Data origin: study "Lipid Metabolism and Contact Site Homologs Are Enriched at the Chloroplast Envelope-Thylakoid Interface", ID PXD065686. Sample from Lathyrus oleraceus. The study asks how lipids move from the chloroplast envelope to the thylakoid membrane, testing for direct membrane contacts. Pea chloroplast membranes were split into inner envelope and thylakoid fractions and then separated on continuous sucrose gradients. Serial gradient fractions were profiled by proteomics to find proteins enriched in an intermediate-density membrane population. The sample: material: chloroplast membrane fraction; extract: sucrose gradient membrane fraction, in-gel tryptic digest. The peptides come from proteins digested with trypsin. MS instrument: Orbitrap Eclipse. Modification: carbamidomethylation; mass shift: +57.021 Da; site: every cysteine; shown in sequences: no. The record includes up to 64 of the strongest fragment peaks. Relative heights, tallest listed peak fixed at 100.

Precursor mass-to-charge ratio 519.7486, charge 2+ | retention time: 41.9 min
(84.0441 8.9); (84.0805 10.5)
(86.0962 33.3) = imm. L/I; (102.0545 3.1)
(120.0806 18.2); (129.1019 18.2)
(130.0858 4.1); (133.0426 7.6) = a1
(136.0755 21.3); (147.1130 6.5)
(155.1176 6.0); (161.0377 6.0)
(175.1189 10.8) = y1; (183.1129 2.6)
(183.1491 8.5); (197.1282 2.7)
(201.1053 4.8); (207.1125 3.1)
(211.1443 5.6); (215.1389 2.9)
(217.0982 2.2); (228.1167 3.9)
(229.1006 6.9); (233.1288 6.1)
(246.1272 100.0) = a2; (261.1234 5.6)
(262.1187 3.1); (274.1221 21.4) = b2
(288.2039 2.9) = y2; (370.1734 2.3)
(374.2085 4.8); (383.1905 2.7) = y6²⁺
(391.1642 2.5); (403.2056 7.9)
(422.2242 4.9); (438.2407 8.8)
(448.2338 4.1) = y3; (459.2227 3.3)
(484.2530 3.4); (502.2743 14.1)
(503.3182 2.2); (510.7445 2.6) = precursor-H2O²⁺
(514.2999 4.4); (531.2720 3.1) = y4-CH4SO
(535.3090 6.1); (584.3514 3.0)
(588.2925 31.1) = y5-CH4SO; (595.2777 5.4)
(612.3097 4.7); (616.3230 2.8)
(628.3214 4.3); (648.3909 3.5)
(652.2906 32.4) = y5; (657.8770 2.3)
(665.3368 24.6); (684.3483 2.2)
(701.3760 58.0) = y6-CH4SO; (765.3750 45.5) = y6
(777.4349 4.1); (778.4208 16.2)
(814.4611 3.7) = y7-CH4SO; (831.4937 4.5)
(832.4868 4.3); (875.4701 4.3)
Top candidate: CIIGM(+15.99)CLR
P(correct): 99%
Alternatives: n/a
Chemical formula: C41H75N13O12S3; Matched intensity: 53%; Backbone bonds with an ion: 5 of 7; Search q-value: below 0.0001; Source protein: PROP1-like PPR domain-containing protein (KIW84_074136, A0A9D4VTC2); Location: 821-828; Protein's organism: Pisum sativum; Measured neutral mass: 1037.483 Da; Residues whose order the peaks leave open: C1-I2, G4-M5
Apparently also in the isolation window: KNPGSQIGSAIDKLK, 3+, precursor 519.30. Ions: y1 147.11, b5 484.25, y4 503.32, b6 612.31, y8 831.49